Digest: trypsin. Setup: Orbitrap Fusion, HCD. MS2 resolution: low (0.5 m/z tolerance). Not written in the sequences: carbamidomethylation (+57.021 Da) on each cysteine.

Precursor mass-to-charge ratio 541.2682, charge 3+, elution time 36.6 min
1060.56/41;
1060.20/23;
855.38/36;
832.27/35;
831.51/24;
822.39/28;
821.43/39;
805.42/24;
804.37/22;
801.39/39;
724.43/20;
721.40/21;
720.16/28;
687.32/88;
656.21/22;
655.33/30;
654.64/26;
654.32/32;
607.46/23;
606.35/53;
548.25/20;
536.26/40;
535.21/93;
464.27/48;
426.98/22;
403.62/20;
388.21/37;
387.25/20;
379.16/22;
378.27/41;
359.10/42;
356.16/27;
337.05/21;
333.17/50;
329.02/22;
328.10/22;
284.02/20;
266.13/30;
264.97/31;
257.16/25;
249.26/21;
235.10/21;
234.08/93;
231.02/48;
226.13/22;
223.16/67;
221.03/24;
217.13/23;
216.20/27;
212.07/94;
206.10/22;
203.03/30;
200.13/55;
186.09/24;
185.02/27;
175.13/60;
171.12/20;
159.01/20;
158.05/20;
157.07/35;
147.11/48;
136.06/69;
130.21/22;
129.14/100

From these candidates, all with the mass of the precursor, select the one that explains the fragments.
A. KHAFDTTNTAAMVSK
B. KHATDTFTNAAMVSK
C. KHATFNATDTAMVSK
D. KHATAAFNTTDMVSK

The answer is B.

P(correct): 99%
Fragment ions:
y1-H2O 129.14
y5 or y10²⁺ 535.21
y2 234.08
y6 606.35
y3 333.17
y4 464.27
y1 147.11
b7 801.39
y8 821.43
b6 654.32
y2-H2O 216.20
y6 13C 607.46
y8-NH3 804.37
b3 337.05